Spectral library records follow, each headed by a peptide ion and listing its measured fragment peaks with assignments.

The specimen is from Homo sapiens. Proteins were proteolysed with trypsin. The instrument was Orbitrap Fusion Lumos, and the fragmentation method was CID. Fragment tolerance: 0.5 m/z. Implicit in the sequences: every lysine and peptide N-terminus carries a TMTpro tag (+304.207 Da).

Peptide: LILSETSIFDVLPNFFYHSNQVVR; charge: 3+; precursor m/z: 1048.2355
```text
Mz 506.9 Int 27.7
Mz 507.5 Int 13.3
Mz 516.1 Int 14.4
Mz 531.4 Int 15.9 b2
Mz 572.6 Int 34.2
Mz 644.5 Int 17.9 b3
Mz 702.5 Int 13.4 y6
Mz 754.8 Int 63.6 y12²⁺
Mz 755.7 Int 12.2
Mz 811.6 Int 18.6
Mz 839.5 Int 21.8 y7
Mz 860.8 Int 26.3 y14²⁺
Mz 961.7 Int 13.9 b6
Mz 1002.6 Int 16.0 y8
Mz 1015.0 Int 14.1
Mz 1015.7 Int 17.1
Mz 1029.1 Int 12.1
Mz 1030.7 Int 35.8 b7-H2O
Mz 1031.8 Int 22.9 b7-H2O isotope
Mz 1143.8 Int 17.8 b8-H2O or b17-H2O²⁺
Mz 1144.7 Int 12.1
Mz 1149.6 Int 13.0 y9
Mz 1150.7 Int 18.5
Mz 1161.8 Int 12.2 b8
Mz 1173.2 Int 22.0
Mz 1290.3 Int 12.3
Mz 1363.7 Int 15.7
Mz 1423.8 Int 17.5 b10
Mz 1424.8 Int 13.8 b10 isotope
Mz 1485.5 Int 16.2
Mz 1491.9 Int 16.9
Mz 1494.6 Int 18.9
Mz 1507.7 Int 84.7 y12
Mz 1508.7 Int 100.0
Mz 1509.7 Int 37.3
Mz 1522.9 Int 13.6 b11
Mz 1523.9 Int 15.9 b11 isotope
Mz 1621.8 Int 16.4
Mz 1635.9 Int 22.1 b12
Mz 1637.0 Int 26.4 b12 isotope
```
Match confidence: near certain

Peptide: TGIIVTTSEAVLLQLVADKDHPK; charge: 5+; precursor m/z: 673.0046
```text
Mz 394.9 Int 15.8
Mz 436.5 Int 11.5
Mz 445.5 Int 18.4 b2-H2O or b6²⁺
Mz 450.2 Int 9.2
Mz 478.0 Int 9.9
Mz 487.1 Int 37.5
Mz 506.9 Int 13.8
Mz 521.3 Int 8.0
Mz 530.6 Int 20.5
Mz 544.5 Int 11.2
Mz 576.5 Int 18.3 b3
Mz 587.4 Int 30.2
Mz 595.1 Int 16.4
Mz 625.0 Int 63.9 y11³⁺
Mz 635.4 Int 21.5
Mz 639.7 Int 23.3
Mz 644.5 Int 15.2
Mz 660.2 Int 15.8
Mz 661.1 Int 10.8
Mz 662.7 Int 48.8 y12³⁺
Mz 664.6 Int 8.5
Mz 666.1 Int 57.8
Mz 688.8 Int 10.1
Mz 689.5 Int 38.8 b4
Mz 690.5 Int 11.1 b4 isotope
Mz 695.8 Int 65.4 y13³⁺
Mz 719.4 Int 74.9 y14³⁺
Mz 720.2 Int 8.5
Mz 745.3 Int 7.3 b12²⁺
Mz 746.0 Int 9.7
Mz 762.5 Int 70.5 y15³⁺
Mz 788.6 Int 14.8 b5
Mz 789.6 Int 7.2 b5 isotope
Mz 791.5 Int 100.0 y16³⁺
Mz 813.0 Int 6.8
Mz 825.2 Int 69.2 y17³⁺
Mz 847.0 Int 26.4
Mz 858.4 Int 20.8
Mz 859.1 Int 63.1
Mz 891.9 Int 28.9 y19³⁺
```
Match confidence: near certain

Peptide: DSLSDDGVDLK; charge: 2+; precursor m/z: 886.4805
```text
Mz 418.3 Int 7.7 y5²⁺
Mz 420.3 Int 7.1 b1
Mz 451.4 Int 10.0 y1
Mz 481.4 Int 6.2
Mz 509.4 Int 30.7
Mz 531.5 Int 5.4
Mz 564.4 Int 11.4 y2
Mz 580.4 Int 17.4
Mz 608.4 Int 100.0
Mz 705.5 Int 6.2
Mz 773.5 Int 5.6
Mz 786.5 Int 6.6
Mz 822.5 Int 20.3 b5
Mz 824.5 Int 6.9
Mz 835.6 Int 13.0 y5
Mz 836.9 Int 20.1
Mz 853.5 Int 5.7
Mz 854.5 Int 15.1
Mz 855.2 Int 7.9
Mz 856.0 Int 5.4
Mz 858.4 Int 7.2
Mz 864.6 Int 9.9
Mz 865.9 Int 8.2
Mz 868.5 Int 19.0
Mz 869.4 Int 10.3
Mz 874.7 Int 7.9
Mz 877.6 Int 24.6 precursor-H2O²⁺
Mz 937.4 Int 13.7 b6
Mz 948.6 Int 5.5
Mz 950.5 Int 5.5 y6
Mz 1208.5 Int 12.8 b9
Mz 1209.5 Int 5.2 b9 isotope
Mz 1321.6 Int 5.7 b10
Mz 1610.8 Int 5.9
Mz 1611.8 Int 11.7
Mz 1612.8 Int 8.9
Mz 1614.8 Int 7.1
Mz 1615.8 Int 10.6
Mz 1616.8 Int 16.9
Mz 1617.8 Int 10.9
```
Match confidence: near certain